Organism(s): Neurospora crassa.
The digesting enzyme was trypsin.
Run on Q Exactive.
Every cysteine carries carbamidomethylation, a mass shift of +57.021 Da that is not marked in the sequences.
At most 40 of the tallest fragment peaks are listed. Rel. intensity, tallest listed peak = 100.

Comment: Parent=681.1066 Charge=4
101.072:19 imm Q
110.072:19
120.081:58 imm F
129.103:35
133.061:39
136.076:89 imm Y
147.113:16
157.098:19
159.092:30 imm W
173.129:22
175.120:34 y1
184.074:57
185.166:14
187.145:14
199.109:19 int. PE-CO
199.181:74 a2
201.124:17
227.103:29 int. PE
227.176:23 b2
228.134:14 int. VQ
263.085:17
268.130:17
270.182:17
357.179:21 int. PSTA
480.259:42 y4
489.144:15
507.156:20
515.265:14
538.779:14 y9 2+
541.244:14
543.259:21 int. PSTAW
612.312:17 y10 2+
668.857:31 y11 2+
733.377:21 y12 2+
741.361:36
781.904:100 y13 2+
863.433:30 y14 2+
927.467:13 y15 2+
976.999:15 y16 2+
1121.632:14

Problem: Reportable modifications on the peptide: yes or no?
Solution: No, none.

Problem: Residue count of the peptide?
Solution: 23 amino acid residues.

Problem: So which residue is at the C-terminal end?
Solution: Arginine, written R.

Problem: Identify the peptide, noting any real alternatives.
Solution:
- IIPSTAWVQYPELFPVREDFASR (confidence 99%)

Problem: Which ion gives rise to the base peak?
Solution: For m/z 781.904, the assignment is y13 2+: the last 13 residues (PELFPVREDFASR), charge 2+.

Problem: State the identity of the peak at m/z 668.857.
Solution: The peak at m/z 668.857 is assigned to y11 2+, which represents the last 11 residues (LFPVREDFASR), charge 2+.

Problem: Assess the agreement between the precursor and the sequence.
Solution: The expected m/z is 681.1063, making the error +0.4 ppm.

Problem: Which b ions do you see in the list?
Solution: b2.